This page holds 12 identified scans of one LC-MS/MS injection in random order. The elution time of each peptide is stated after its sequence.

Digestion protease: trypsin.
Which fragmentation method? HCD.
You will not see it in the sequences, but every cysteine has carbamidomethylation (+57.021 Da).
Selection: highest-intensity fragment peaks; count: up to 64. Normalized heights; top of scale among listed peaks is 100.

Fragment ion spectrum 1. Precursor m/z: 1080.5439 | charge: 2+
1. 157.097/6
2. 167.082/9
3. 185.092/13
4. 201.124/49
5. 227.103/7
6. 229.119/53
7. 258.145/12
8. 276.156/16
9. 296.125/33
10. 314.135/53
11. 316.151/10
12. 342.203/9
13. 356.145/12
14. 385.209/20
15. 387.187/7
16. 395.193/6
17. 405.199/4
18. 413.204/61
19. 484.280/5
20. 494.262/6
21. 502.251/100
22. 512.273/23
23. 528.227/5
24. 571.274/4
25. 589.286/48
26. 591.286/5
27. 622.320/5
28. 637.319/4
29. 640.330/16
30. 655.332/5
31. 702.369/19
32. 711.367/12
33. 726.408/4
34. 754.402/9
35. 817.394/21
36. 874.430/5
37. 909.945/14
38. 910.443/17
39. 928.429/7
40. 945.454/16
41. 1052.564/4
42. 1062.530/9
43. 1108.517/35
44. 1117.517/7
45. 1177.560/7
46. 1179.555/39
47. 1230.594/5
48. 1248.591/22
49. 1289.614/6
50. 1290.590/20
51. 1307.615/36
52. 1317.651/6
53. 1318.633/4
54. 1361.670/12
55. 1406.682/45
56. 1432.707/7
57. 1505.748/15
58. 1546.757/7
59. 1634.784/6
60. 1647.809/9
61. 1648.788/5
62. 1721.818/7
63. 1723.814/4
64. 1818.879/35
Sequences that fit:
- DLLPSEVVQAYQDLSPEEK, 0.99
Labelled peaks:
157.10: int PS-28
167.08: int PS-18
185.09: int PS
201.12: a2
227.10: int PE
229.12: b2
258.15: y2-18
276.16: y2
296.13: int PSE-18
314.14: int PSE
316.15: int SEV
342.20: b3
356.15: int PEE
387.19: y3-18
405.20: y3
413.20: int PSEV
502.25: y4
512.27: int PSEVV
571.27: y5-18
589.29: y5
637.32: b6-18
640.33: int PSEVVQ
655.33: b6
702.37: y6
726.41: a7
754.40: b7
817.39: y7
909.95: y16(2+)
910.44: y16(2+) 13C
928.43: y8-17
945.45: y8
1052.56: b10
1108.52: y9
1179.56: y10
1289.61: y11-18
1290.59: y11-17
1307.62: y11
1406.68: y12
1505.75: y13
1634.78: y14
1721.82: y15
1818.88: y16
Probable co-eluting peptide: ISQWTNAIADAQSEVEMLR/2 at m/z 1081.54, with y9 1062.53, y10 1177.56, y11 1248.59, y12 1361.67, y13 1432.71, y14 1546.76, y15 1647.81
Retention time: 75.9 min

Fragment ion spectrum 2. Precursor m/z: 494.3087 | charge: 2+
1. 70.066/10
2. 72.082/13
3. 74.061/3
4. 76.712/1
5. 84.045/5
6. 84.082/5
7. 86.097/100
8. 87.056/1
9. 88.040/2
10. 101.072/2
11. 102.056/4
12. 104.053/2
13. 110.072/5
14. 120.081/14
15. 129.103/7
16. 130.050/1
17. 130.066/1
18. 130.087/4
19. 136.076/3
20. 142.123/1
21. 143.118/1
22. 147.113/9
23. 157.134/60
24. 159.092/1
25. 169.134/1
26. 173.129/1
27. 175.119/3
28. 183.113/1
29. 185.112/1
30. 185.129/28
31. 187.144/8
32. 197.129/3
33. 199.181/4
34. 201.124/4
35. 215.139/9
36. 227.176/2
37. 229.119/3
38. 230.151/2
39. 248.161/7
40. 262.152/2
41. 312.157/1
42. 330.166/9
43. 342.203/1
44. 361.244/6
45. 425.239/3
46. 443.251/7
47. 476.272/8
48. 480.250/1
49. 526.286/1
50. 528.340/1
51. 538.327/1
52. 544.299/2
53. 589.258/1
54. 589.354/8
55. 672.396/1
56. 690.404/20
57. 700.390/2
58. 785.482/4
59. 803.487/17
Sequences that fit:
- ALLTIDLTK, 0.99
Labelled peaks:
74.06: immonium T
84.08: immonium K-17
86.10: immonium L/I
88.04: immonium D
129.10: y1-18
130.09: y1-17
147.11: y1
157.13: a2
185.13: b2
187.14: int LT-28
197.13: int LT-18
199.18: int LL-28
201.12: int ID-28
215.14: int LT
227.18: int LL
229.12: int ID
230.15: y2-18
248.16: y2
312.16: int TID-18
330.17: int TID
342.20: int IDL
361.24: y3
443.25: int LTID
476.27: y4
589.35: y5
672.40: y6-18
690.40: y6
785.48: y7-18
803.49: y7
Retention time: 50.9 min

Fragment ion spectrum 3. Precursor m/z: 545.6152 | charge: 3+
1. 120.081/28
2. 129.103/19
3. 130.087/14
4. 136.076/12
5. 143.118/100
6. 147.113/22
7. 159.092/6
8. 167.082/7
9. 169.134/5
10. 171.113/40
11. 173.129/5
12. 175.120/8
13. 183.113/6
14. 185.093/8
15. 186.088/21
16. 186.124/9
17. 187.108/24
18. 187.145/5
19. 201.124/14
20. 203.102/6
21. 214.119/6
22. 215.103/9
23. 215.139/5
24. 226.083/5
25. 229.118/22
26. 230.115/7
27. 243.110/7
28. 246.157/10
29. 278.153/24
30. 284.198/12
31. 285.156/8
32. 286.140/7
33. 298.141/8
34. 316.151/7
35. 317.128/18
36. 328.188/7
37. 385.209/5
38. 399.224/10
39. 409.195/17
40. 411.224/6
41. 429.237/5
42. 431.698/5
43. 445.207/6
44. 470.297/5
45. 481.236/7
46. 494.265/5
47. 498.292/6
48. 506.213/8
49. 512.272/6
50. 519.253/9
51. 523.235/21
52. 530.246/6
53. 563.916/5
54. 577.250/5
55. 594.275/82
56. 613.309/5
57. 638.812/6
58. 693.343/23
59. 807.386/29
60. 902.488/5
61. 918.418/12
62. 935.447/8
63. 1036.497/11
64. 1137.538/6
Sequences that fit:
- GLLDVTTQNVANMMK, 0.99
Labelled peaks:
129.10: y1-18
130.09: y1-17
143.12: a2
147.11: y1
171.11: b2
173.13: int VT-28
183.11: int VT-18
185.09: int TT-18
186.09: int AN
186.12: int NV-28
187.11: int DV-28
201.12: int VT
203.10: int TT
214.12: int NV
215.10: int DV
229.12: int LD
230.12: int TQ
243.11: int QN
278.15: y2
284.20: b3
285.16: int NVA
298.14: int DVT-18
316.15: int DVT
317.13: int ANM
328.19: int LDV
399.22: b4
409.20: y3
429.24: int LDVT
445.21: int TTQN
470.30: a5
498.29: b5
506.21: y4-17
523.24: y4
577.25: y5-17
594.28: y5
693.34: y6
807.39: y7
918.42: y8-17
935.45: y8
1036.50: y9
1137.54: y10
Retention time: 68.9 min

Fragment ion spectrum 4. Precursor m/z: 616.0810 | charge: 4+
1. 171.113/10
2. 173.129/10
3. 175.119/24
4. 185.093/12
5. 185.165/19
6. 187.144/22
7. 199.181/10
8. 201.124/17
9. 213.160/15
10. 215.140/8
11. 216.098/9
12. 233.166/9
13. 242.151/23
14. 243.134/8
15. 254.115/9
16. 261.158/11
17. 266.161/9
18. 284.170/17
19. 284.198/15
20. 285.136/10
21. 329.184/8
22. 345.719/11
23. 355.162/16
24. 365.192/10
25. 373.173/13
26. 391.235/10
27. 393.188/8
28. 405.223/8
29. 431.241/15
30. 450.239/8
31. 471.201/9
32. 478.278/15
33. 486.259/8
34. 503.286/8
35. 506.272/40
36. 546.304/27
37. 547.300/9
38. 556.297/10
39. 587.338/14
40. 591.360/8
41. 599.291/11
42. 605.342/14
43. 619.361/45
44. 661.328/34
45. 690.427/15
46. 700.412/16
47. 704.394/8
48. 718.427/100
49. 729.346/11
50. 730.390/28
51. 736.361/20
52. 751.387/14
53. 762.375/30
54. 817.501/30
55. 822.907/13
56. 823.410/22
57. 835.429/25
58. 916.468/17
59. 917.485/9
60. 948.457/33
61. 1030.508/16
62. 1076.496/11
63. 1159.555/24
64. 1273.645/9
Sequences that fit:
- TGPHLIVVPSSTIENWIGEFHK, 0.99
Labelled peaks:
266.16: y2-18
284.17: y2
365.19: a4
373.17: int PSST
393.19: b4
405.22: int GPHL
431.24: y3
471.20: int GEFH
478.28: a5
486.26: int PSSTI
506.27: b5
591.36: a6
599.29: y5-18
619.36: b6
690.43: a7
700.41: b7-18
718.43: b7
730.39: y6
817.50: b8
822.91: y14(2+)
823.41: y14(2+) 13C
916.47: y7
1030.51: y8
1159.56: y9
Retention time: 72.8 min

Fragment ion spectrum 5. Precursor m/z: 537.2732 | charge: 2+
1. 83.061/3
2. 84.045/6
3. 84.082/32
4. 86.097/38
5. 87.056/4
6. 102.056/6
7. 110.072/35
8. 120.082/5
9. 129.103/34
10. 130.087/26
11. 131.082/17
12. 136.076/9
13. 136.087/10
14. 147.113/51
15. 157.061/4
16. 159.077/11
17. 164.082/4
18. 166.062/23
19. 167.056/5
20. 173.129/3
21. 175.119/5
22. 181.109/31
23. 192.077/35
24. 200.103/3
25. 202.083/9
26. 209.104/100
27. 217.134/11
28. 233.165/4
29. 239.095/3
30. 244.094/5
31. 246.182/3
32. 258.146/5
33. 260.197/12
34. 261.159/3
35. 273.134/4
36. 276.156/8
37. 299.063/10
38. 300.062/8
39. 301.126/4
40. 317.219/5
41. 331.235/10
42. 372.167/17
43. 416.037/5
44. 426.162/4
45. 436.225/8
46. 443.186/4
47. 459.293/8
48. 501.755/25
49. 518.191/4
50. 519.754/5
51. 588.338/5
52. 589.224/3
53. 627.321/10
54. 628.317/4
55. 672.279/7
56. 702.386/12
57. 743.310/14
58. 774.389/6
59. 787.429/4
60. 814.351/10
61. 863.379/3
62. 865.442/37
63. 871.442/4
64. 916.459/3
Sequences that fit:
- AHYNEGAALK, 0.99
Labelled peaks:
84.05: immonium E-18
84.08: immonium K-17
86.10: immonium L/I
87.06: immonium N
102.06: immonium E
110.07: immonium H
129.10: y1-18
130.09: y1-17
136.08: immonium Y
147.11: y1
181.11: a2
200.10: int GAA
209.10: b2
244.09: int NE
260.20: y2
331.24: y3
372.17: b3
459.29: y5
501.76: y9(2+)
588.34: y6
672.28: b6
702.39: y7
743.31: b7
814.35: b8
865.44: y8
Retention time: 10.7 min

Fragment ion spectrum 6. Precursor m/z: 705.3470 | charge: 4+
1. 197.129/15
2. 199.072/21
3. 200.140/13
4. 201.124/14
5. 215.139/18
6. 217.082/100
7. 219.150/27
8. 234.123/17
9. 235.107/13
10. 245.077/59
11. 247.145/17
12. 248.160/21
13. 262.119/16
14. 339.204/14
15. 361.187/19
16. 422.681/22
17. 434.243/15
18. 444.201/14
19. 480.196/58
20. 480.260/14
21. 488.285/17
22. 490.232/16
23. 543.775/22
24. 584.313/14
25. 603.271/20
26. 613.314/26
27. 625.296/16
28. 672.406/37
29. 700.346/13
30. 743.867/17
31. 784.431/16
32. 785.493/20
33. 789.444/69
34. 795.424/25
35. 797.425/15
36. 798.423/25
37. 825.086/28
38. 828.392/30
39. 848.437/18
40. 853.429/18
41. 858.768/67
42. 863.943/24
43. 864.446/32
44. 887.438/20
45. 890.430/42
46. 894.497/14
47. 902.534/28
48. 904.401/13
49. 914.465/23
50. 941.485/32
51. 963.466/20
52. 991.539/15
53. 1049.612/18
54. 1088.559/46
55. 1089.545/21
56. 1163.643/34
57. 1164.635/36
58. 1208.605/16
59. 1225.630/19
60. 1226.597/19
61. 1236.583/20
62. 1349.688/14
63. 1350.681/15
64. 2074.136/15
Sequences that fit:
- DETTRPQYTMSGILHFIQHEWTK, 0.99
Labelled peaks:
217.08: a2
245.08: b2
248.16: y2
434.24: y3
490.23: int PQYT
603.27: b5
613.31: y9(2+)
700.35: y5
798.42: y13(2+)
825.09: y20(3+)
828.39: b7
858.77: y21(3+)
863.94: y14(2+)
864.45: y14(2+) 13C
914.47: y15(2+)
941.49: y7
1088.56: y8
1208.61: y9-17
1225.63: y9
Retention time: 79.5 min

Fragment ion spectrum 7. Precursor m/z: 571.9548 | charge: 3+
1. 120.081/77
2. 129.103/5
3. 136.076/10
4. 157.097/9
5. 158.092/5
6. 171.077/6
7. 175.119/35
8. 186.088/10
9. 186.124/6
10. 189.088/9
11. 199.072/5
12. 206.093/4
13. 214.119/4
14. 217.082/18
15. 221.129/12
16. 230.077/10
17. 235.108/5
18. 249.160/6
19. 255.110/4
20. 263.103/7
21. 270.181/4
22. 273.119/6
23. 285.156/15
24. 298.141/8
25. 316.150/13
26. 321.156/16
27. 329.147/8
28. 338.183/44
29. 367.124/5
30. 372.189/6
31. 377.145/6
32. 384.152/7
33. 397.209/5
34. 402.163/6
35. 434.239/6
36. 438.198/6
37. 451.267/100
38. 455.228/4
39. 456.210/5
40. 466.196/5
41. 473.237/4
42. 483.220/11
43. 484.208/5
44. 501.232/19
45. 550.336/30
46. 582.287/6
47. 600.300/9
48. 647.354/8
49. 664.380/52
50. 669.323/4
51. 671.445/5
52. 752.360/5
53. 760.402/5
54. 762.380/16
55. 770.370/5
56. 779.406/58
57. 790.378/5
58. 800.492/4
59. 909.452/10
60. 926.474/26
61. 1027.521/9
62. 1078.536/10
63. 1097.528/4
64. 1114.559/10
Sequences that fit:
- VGQSEVSTFDNVIYR, 0.99
Labelled peaks:
120.08: immonium F
129.10: a2
136.08: immonium Y
157.10: b2
158.09: y1-17
171.08: int ST-18
175.12: y1
186.09: int GQ
186.12: int NV-28
189.09: int ST
199.07: int SE-18
214.12: int NV
217.08: int SE
230.08: int DN
235.11: int FD-28
255.11: int GQS-18
263.10: int FD
273.12: int GQS
285.16: b3
298.14: int SEV-18
316.15: int SEV
321.16: y2-17
329.15: int DNV
338.18: y2
372.19: b4
377.15: int FDN
402.16: int GQSE
434.24: y3-17
451.27: y3
455.23: y7-17(2+)
473.24: a5
483.22: b5-18
484.21: b5-17
501.23: b5
550.34: y4
582.29: b6-18
600.30: b6
647.35: y5-17
664.38: y5
669.32: b7-18
762.38: y6-17
770.37: b8-18
779.41: y6
909.45: y7-17
926.47: y7
1027.52: y8
1097.53: y9-17
1114.56: y9
Retention time: 49.8 min

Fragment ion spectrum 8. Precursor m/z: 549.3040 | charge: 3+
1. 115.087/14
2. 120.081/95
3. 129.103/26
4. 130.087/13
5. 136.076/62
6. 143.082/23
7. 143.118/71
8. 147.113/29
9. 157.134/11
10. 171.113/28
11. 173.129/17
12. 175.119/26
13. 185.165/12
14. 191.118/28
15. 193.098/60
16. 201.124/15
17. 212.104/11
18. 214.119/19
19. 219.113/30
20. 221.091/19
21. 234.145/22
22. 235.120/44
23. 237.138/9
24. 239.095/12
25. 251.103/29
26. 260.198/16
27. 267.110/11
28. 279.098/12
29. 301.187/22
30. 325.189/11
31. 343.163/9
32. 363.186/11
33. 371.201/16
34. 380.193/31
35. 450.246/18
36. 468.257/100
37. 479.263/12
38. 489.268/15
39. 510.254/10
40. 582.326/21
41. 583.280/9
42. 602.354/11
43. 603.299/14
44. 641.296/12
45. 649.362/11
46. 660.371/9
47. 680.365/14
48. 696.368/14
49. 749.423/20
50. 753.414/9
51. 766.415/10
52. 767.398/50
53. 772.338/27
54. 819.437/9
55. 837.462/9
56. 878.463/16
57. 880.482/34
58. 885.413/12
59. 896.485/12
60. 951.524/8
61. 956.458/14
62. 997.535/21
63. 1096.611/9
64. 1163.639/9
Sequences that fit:
- AVLEHVTSLLDPHSK, 0.99
Labelled peaks:
129.10: y1-18
130.09: y1-17
143.12: a2
147.11: y1
171.11: b2
234.15: y2
325.19: b6(2+)
371.20: y3
380.19: int LEH
450.25: y4-18
468.26: y4
479.26: int VLEH
583.28: y5
649.36: b6
696.37: y6
819.44: b8-18
878.46: y8-18
896.49: y8
997.54: y9
1096.61: y10
Retention time: 45.7 min

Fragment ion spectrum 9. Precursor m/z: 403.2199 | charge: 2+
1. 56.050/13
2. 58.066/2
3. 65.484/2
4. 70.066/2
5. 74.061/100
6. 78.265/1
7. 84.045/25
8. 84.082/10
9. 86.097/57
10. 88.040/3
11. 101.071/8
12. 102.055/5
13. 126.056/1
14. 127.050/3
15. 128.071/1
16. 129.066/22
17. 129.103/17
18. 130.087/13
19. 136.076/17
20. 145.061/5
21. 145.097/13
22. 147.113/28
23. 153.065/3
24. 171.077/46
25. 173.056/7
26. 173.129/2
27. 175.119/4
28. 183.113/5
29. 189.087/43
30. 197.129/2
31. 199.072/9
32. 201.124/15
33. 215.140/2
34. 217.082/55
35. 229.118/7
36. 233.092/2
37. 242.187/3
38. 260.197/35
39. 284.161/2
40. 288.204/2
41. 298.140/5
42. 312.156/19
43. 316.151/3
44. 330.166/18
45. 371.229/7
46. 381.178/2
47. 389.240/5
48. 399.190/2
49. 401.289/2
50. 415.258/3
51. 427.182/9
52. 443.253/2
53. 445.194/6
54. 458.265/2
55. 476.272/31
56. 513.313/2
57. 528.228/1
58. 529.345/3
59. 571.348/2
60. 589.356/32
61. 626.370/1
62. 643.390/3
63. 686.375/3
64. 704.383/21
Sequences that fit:
- TDLSEIK, 0.99
Labelled peaks:
74.06: a1
84.05: immonium E-18
84.08: immonium K-17
86.10: immonium L/I
88.04: immonium D
102.06: immonium E
129.10: y1-18
130.09: y1-17
147.11: y1
173.13: int LS-28
183.11: int LS-18
189.09: a2
199.07: b2-18
201.12: int LS
217.08: b2
229.12: int DL
242.19: y2-18
260.20: y2
298.14: int DLS-18
312.16: b3-18
316.15: int DLS
330.17: b3
371.23: y3-18
389.24: y3
399.19: b4-18
443.25: int LSEI
445.19: int DLSE
458.27: y4-18
476.27: y4
528.23: b5-18
571.35: y5-18
589.36: y5
686.38: y6-18
704.38: y6
Retention time: 19.4 min

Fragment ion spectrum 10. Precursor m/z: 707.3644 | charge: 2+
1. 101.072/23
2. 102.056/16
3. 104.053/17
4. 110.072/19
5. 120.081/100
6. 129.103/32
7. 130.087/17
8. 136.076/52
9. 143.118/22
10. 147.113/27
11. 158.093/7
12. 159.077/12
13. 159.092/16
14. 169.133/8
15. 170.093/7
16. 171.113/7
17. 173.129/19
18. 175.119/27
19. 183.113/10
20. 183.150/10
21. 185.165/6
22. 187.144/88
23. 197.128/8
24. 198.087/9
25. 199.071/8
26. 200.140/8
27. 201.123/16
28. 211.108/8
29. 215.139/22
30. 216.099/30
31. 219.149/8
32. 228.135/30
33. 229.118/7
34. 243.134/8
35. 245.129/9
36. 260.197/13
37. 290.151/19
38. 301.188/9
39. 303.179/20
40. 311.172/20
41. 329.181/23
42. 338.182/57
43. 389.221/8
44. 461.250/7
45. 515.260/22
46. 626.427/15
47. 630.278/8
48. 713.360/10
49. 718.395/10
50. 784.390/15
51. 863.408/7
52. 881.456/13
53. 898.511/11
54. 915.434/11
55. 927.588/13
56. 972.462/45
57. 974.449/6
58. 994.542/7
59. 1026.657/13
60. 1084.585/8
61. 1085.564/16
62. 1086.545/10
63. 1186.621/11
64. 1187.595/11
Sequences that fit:
- LNTLGMAIFDYR, 0.99
Labelled peaks:
104.05: immonium M
120.08: immonium F
136.08: immonium Y
158.09: y1-17
175.12: y1
200.14: a2
211.11: b2-17
228.14: b2
301.19: a3
311.17: b3-18
329.18: b3
338.18: y2
713.36: y5
784.39: y6
915.43: y7
972.46: y8
Retention time: 66.9 min

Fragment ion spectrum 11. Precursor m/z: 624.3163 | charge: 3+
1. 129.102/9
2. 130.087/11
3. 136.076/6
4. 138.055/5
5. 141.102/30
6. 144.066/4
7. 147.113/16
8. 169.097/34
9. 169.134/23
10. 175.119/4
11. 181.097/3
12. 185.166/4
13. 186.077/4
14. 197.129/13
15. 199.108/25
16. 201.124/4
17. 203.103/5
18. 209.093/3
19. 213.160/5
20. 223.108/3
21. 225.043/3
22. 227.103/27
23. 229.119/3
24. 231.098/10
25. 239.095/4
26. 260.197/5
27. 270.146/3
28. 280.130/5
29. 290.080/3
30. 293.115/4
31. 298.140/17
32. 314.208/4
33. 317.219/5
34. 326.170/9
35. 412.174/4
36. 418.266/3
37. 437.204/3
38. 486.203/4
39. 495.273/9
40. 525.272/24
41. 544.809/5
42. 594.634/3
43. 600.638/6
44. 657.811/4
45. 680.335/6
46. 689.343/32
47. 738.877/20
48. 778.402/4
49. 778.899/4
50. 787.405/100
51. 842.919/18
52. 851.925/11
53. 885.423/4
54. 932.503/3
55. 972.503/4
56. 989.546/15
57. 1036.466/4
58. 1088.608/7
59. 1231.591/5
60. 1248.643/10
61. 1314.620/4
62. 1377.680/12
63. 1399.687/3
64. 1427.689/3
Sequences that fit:
- APEPVECVGSRPSSTGLK, 0.99
Labelled peaks:
129.10: y1-18
130.09: y1-17
141.10: a2
147.11: y1
169.10: b2
169.13: int PV-28
197.13: int PV
199.11: int PE-28
201.12: y4-17(2+)
209.09: int PE-18
227.10: int PE
229.12: int VE
260.20: y2
270.15: a3
280.13: b3-18
290.08: int EC
298.14: b3
317.22: y3
326.17: int EPV
418.27: y4
486.20: int PVEC
495.27: y10(2+)
525.27: y15(3+)
544.81: y11(2+)
600.64: y17(3+)
680.34: y13-18(2+)
689.34: y13(2+)
738.88: y14(2+)
778.40: y15-18(2+)
778.90: y15-17(2+)
787.41: y15(2+)
842.92: y16-18(2+)
851.93: y16(2+)
972.50: y10-17
989.55: y10
1088.61: y11
1248.64: y12
1377.68: y13
Retention time: 24.2 min

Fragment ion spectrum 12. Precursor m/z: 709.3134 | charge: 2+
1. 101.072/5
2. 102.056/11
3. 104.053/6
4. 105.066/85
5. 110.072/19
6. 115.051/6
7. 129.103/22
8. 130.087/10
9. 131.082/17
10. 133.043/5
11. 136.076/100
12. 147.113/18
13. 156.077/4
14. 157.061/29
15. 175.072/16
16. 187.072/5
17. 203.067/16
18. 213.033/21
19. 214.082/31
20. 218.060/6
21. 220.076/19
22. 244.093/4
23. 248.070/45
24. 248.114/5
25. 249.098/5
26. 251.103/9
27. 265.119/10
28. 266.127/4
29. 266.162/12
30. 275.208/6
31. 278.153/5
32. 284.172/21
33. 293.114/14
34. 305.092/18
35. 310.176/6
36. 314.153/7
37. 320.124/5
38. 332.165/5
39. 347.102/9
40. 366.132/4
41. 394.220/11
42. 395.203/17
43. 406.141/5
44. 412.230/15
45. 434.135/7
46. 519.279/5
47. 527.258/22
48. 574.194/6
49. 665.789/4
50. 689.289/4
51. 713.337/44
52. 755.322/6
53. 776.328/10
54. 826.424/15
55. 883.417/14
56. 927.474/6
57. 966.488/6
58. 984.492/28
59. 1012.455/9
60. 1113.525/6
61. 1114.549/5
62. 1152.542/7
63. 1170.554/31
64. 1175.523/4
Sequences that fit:
- SCGEGTIWDQHK, 0.99
Labelled peaks:
101.07: immonium Q
102.06: immonium E
110.07: immonium H
129.10: y1-18
130.09: y1-17
133.04: immonium C(cam)
147.11: y1
220.08: a2
244.09: int GEG
248.07: b2
266.16: y2-18
284.17: y2
305.09: b3
347.10: int CGE
394.22: y3-18
395.20: y3-17
406.14: a4
412.23: y3
434.14: b4
527.26: y4
574.19: b6-18
713.34: y5
826.42: y6
927.47: y7
966.49: y8-18
984.49: y8
1113.53: y9
1152.54: y10-18
1170.55: y10
Retention time: 22.4 min